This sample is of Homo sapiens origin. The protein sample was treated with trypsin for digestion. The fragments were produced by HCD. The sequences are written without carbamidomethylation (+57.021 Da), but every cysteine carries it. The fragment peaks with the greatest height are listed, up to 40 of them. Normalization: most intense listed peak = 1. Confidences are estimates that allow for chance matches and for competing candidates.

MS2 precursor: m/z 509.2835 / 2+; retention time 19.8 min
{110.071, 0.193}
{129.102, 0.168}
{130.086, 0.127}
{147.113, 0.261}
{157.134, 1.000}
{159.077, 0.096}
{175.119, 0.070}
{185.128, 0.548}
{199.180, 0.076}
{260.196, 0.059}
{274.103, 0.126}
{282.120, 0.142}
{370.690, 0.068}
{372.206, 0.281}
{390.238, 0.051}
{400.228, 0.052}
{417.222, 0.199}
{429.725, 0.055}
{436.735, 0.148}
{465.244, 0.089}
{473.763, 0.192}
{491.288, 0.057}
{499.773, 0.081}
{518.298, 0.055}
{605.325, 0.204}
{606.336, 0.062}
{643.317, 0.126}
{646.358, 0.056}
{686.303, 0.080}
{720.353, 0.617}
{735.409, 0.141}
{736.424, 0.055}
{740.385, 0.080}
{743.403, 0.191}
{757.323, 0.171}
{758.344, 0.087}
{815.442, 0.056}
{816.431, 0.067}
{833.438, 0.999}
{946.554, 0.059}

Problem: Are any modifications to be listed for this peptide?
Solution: None.

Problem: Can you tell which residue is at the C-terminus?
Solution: K (lysine).

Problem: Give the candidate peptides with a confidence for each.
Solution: ALLDNTKDK 0.99

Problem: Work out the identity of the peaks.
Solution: 157.134 a(2), 833.438 y(7), 720.353 y(6), 185.128 b(2), 147.113 y(1), 605.325 y(5), 417.222 y(7)^2+, 473.763 y(8)^2+, 129.102 y(1)-H2O, 130.086 y(1)-NH3, 491.288 y(4), 390.238 y(3)

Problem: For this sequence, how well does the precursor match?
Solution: A theoretical m/z of 509.2824 puts the error at +2.2 ppm.

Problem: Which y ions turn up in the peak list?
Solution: y1, y3, y4, y5, y6, y7 and y8.